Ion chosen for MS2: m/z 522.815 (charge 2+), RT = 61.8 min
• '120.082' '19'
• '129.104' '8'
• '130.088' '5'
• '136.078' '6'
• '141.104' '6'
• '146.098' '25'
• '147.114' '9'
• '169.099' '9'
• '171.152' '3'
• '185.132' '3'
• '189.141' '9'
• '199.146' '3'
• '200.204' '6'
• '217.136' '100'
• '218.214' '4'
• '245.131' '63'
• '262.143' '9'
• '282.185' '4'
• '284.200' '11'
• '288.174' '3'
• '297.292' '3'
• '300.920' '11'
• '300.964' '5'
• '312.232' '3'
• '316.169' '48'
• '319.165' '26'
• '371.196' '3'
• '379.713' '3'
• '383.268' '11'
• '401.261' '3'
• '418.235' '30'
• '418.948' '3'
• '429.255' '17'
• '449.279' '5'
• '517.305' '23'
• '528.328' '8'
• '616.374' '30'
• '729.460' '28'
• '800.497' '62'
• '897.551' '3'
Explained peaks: nothing assigned
Likeliest peptide: not identified

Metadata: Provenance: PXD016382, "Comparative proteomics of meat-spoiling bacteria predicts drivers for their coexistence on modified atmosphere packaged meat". Conditions of this sample: material: bacterial cells; medium: meat simulation medium; time: exponential growth phase. Digestion enzyme: trypsin. Data were collected with HCD fragmentation on Q Exactive HF-X.